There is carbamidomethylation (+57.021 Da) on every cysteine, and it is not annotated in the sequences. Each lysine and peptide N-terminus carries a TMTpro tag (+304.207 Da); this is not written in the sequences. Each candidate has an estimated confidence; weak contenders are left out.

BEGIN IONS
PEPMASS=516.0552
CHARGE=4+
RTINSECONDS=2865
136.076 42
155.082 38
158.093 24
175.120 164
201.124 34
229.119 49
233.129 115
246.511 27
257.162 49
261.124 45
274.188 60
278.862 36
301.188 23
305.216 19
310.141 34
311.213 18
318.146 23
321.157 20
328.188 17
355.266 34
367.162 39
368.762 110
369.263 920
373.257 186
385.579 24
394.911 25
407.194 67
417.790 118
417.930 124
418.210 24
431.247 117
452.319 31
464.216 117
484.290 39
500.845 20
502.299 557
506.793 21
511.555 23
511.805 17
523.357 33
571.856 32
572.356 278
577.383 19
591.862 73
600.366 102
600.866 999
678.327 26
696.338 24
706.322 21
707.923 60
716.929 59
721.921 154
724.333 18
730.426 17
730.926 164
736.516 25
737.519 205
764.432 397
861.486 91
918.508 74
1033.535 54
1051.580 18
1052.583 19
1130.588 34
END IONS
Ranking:
1. KPPPDGPYVEVVR | firm, 99%
Chemical formula: C83[13C]14H155N19[15N]4O25; Monoisotopic mass: 2060.1916 Da; Error: +0.1 ppm; Bond coverage: 12 of 12; Order not shown by the fragments: none
Labelled peaks:
175.120: y1
274.188: y2
373.257: y3
502.299: y4
301.188: y5^2
764.432: y6
861.486: y7
431.247: y7^2
918.508: y8
1033.535: y9
1130.588: y10
737.519: b1
369.263: b1^2
417.790: b2^2
572.356: b5^2
600.866: b6^2
730.926: b8^2
158.093: y1-NH3
257.162: y2-NH3
484.290: y4-H2O
591.862: b6-H2O^2
721.921: b8-H2O^2
511.555: precursor-H2O^4
511.805: precursor-NH3^4
155.082: internal GP
201.124: internal VE-CO
229.119: internal VE
233.129: internal PY-CO
261.124: internal PY
310.141: internal PPD
318.146: internal GPY
328.188: internal VEV
367.162: internal PPDG
407.194: internal PPPD
464.216: internal PPPDG
136.076: imm. Y
305.216: cleaved tag

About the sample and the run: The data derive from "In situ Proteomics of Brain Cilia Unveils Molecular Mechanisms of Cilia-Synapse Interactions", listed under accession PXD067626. Material from Mus musculus was analysed. Sample conditions: extract: streptavidin-enriched biotinylated proteins; fraction: fraction 6. Cleavage enzyme: trypsin. The spectra were recorded with HCD fragmentation.